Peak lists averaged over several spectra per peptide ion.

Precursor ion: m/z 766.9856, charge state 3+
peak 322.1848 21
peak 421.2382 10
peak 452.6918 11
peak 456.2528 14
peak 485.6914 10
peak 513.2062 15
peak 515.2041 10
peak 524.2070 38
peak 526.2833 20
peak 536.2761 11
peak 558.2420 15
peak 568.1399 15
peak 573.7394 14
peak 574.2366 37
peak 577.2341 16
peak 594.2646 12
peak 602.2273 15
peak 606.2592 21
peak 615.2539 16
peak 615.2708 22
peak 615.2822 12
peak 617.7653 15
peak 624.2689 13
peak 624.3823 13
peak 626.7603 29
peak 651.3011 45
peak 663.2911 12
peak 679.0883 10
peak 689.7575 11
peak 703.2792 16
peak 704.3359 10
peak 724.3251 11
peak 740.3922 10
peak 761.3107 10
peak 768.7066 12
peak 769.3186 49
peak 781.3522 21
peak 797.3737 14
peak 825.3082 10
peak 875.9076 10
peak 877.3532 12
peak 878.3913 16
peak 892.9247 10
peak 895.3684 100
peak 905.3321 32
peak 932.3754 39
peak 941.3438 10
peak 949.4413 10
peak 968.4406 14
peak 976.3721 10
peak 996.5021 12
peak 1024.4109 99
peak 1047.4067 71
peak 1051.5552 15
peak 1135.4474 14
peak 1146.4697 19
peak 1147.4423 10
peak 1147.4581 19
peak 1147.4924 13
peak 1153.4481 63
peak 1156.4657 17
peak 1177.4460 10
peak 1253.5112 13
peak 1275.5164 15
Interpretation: AAPHGGDYYDVEEDEDDVFR, 0.99
Mods: none
Elemental formula: C99H135N25O39
Marked peaks:
| m/z | ion |
|---|---|
| 322.1848 | y2 |
| 515.2041 | b10-H2O²⁺ |
| 524.2070 | b10²⁺ |
| 536.2761 | y4 |
| 573.7394 | b11²⁺ |
| 577.2341 | y9²⁺ |
| 606.2592 | b7 |
| 617.7653 | y10-H2O²⁺ |
| 626.7603 | y10²⁺ |
| 651.3011 | y5 |
| 761.3107 | parent-NH3³⁺ |
| 769.3186 | b8 |
| 877.3532 | y7-H2O |
| 895.3684 | y7 |
| 932.3754 | b9 |
| 1024.4109 | y8 |
| 1047.4067 | b10 |
| 1135.4474 | y9-H2O |
| 1146.4697 | b11 |
| 1147.4581 | b11+i |
| 1147.4924 | b11+i |
| 1153.4481 | y9 |
| 1275.5164 | b12 |

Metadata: Organism(s): Zea mays. The technique used to fragment the peptides was CID.